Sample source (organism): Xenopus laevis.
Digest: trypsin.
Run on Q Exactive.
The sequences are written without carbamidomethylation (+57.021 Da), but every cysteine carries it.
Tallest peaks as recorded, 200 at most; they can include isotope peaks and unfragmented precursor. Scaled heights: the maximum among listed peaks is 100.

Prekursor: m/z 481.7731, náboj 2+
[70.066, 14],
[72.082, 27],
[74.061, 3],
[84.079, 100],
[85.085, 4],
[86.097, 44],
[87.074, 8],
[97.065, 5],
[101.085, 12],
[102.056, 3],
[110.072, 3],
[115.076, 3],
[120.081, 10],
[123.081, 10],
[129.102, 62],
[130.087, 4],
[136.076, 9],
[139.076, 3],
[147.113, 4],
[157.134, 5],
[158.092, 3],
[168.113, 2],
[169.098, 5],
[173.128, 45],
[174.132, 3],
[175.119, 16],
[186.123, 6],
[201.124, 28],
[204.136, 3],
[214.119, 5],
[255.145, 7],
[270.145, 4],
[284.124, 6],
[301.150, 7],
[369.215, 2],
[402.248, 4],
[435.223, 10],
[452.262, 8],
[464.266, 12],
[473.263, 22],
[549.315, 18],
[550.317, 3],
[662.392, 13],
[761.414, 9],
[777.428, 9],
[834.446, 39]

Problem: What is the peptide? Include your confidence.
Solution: KGDIFQVR - 99%

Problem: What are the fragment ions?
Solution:
y1+ 175.119
y3+ 402.248
y4+ 549.315
y5+ 662.392
y6+ 777.428
y7+ 834.446
b2+ 186.123
b3+ 301.150
y1-NH3+ 158.092
b2-H2O+ 168.113
b2-NH3+ 169.098
b3-NH3+ 284.124
precursor-NH3++ 473.263
imm(V) 72.082
imm(K-NH3) 84.079
imm(L/I) 86.097
imm(F) 120.081
y4+ isotope 550.317

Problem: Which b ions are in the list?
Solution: b2 and b3.